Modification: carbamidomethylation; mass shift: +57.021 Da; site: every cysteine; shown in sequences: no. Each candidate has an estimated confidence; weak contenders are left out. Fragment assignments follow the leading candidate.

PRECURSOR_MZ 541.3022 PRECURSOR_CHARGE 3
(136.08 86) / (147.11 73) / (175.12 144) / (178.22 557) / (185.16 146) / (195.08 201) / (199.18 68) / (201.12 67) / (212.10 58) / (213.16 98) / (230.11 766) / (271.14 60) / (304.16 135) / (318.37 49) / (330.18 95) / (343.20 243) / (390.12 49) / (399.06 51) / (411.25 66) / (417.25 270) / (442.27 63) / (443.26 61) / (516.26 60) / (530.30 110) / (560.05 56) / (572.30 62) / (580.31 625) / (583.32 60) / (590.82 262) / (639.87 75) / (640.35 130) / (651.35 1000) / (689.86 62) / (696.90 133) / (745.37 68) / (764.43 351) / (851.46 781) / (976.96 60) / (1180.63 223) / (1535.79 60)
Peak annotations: 175.12 = y1 | 304.16 = y2 | 417.25 = y3 | 580.31 = y4 | 651.35 = y5 | 764.43 = y6 | 851.46 = y7 | 1180.63 = y9 | 590.82 = y9^2 | 640.35 = y10^2 | 696.90 = y11^2 | 230.11 = b2 | 343.20 = b3 | 442.27 = b4 | 212.10 = b2-H2O | 185.16 = int LV-CO | 201.12 = int SL | 213.16 = int LV | 330.18 = int SK(+114.04) | 443.26 = int K(+114.04)SL | 530.30 = int SK(+114.04)SL | 136.08 = Imm-Y
Proposed peptides: {"TQLVSK(+114.04)SLAYIER": "99%"}
Error: +0.8 ppm
Backbone bonds with an ion: 10 of 12
Protein match: MORC family CW-type zinc finger protein 3 (MORC3, Q14149)
Precursor neutral mass: 1620.885 Da
Order not fixed by the main ion series: T1-Q2, S5-K6

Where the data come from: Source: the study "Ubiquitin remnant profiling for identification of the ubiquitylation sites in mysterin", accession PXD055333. Species of origin: Homo sapiens. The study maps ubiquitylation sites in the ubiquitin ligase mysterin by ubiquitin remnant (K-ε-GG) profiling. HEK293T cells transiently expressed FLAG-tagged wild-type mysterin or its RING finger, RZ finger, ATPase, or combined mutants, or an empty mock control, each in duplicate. Sample conditions: strain: HEK293T; material: cells; genotype: mysterin RING finger mutant (H4014N) overexpression; extract: K-ε-GG ubiquitin remnant peptide enrichment. The protease here was trypsin. Data were collected with HCD fragmentation on Orbitrap Fusion Lumos.